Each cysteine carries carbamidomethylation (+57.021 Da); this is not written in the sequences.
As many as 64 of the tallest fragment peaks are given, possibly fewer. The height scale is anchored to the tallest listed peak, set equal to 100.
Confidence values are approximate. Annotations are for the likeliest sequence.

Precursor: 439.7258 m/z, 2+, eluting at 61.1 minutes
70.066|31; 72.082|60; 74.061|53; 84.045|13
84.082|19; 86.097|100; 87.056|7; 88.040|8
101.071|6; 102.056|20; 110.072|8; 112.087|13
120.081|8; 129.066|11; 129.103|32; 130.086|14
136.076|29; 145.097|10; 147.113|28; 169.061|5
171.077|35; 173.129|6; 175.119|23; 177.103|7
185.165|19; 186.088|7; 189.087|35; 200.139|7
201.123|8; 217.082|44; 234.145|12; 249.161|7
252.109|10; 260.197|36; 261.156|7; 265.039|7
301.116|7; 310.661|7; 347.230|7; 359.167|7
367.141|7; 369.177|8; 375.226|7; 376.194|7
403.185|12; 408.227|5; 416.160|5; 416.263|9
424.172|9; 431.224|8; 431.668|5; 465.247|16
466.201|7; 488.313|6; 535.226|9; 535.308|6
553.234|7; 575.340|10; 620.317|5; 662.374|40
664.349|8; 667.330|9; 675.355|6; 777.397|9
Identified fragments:
147.113  y1 +K
260.197  y2 +L
375.226  y3 +D
488.313  y4 +L
575.340  y5 +S
662.374  y6 +S
777.397  y7 +D
217.082  b2 +TD
129.103  y1-H2O
130.086  y1-NH3
74.061  a1
189.087  a2
403.185  DSSL internal
84.082  K-NH3 immonium
86.097  L/I immonium
88.040  D immonium
Best match: TDSSLDLK - 99%
PTMs: none
Elemental formula: C36H63N9O16
Protein match: Uncharacterized protein YNL050C (YNL050C, P53952)
Neutral mass: 877.437 Da

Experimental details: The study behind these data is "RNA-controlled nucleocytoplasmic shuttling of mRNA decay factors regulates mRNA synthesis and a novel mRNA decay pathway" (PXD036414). The biological material was derived from Saccharomyces cerevisiae. Conditions of this sample: treatment: anti-FLAG pull-down (bait Xrn1-FLAG); extract: SDS-PAGE in-gel tryptic digest. Proteins were cut into peptides with trypsin. Acquired on Q Exactive with HCD.